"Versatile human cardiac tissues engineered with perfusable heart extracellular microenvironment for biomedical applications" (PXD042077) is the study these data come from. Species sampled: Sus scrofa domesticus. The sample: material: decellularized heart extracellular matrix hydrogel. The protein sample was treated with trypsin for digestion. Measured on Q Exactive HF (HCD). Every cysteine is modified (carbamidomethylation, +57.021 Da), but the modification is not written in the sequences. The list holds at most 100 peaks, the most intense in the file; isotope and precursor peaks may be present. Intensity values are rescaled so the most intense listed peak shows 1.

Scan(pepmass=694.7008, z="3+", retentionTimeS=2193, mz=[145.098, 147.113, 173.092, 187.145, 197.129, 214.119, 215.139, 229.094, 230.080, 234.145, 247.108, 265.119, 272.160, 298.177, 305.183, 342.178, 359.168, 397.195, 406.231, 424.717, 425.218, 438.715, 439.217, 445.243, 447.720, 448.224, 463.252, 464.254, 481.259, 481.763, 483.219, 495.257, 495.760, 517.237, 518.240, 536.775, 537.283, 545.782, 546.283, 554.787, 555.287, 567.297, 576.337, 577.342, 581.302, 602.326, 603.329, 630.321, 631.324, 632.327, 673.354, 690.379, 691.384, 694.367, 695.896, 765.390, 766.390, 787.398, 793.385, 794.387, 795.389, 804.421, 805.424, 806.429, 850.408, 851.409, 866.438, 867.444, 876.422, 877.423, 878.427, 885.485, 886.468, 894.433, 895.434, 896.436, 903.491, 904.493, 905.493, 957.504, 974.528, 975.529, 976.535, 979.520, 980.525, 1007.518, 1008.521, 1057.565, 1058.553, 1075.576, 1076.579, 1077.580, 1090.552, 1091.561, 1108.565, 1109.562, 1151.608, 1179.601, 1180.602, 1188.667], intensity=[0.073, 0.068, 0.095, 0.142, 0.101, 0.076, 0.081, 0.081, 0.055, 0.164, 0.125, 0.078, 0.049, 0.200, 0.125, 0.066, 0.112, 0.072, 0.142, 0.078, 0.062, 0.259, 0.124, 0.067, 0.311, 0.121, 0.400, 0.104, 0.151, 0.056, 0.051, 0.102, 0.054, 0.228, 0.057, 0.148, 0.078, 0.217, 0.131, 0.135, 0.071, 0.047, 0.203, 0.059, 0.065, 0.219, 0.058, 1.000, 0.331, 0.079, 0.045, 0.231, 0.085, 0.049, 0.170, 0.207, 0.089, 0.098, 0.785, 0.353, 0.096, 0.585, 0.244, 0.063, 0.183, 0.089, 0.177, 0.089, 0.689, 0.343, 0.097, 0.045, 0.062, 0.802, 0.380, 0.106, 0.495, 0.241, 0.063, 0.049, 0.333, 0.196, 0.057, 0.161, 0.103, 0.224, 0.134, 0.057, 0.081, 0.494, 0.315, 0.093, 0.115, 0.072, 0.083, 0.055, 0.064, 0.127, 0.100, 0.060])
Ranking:
#1 RSDTGLYTITAVNNLGTASK [99%]
Modified residues: none
Elemental formula: C88H148N26O32
Calculated mass: 2081.0753 Da
Cleavages seen: 16 of 19
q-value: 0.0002
Precursor neutral mass: 2081.081 Da
Residues whose order the peaks leave open: R1-D3, T4-G5
Fragment annotation: 145.10 (int TA-28) | 147.11 (y1) | 173.09 (int TA) | 187.15 (int TI-28) | 197.13 (int TI-18) | 214.12 (int VN) | 215.14 (int TI) | 229.09 (int NN) | 234.15 (y2) | 247.11 (int YT-18) | 265.12 (int YT) | 272.16 (int TGL) | 305.18 (y3) | 342.18 (int NNL) | 359.17 (b3) | 397.20 (b7^2) | 406.23 (y4) | 438.72 (b8-18^2) | 439.22 (b8-18^2 13C) | 445.24 (y5-18) | 447.72 (b8^2) | 448.22 (b8^2 13C) | 463.25 (y5) | 464.25 (y5 13C) | 495.26 (b9-18^2) | 495.76 (b9-18^2 13C) | 517.24 (b5) | 518.24 (b5 13C) | 545.78 (b10-18^2) | 546.28 (b10-18^2 13C) | 554.79 (b10^2) | 555.29 (b10^2 13C) | 576.34 (y6) | 577.34 (y6 13C) | 581.30 (b11-18^2) | 602.33 (a6) | 603.33 (a6 13C) | 630.32 (b6) | 631.32 (b6 13C) | 632.33 (b6 13C2) | 673.35 (y7-17) | 690.38 (y7) | 691.38 (y7 13C) | 765.39 (a7) | 766.39 (a7 13C) | 787.40 (y8-17) | 793.39 (b7) | 794.39 (b7 13C) | 795.39 (b7 13C2) | 804.42 (y8) | 805.42 (y8 13C) | 806.43 (y8 13C2) | 866.44 (a8) | 867.44 (a8 13C) | 876.42 (b8-18) | 877.42 (b8-18 13C) | 878.43 (b8-18 13C2) | 885.49 (y9-18) | 886.47 (y9-17) | 894.43 (b8) | 895.43 (b8 13C) | 896.44 (b8 13C2) | 903.49 (y9) | 904.49 (y9 13C) | 905.49 (y9 13C2) | 957.50 (y10-17) | 974.53 (y10) | 975.53 (y10 13C) | 976.54 (y10 13C2) | 979.52 (a9) | 980.53 (a9 13C) | 1007.52 (b9) | 1008.52 (b9 13C) | 1057.57 (y11-18) | 1058.55 (y11-17) | 1075.58 (y11) | 1076.58 (y11 13C) | 1077.58 (y11 13C2) | 1090.55 (b10-18) | 1091.56 (b10-18 13C) | 1108.57 (b10) | 1109.56 (b10 13C) | 1151.61 (a11) | 1179.60 (b11) | 1180.60 (b11 13C) | 1188.67 (y12)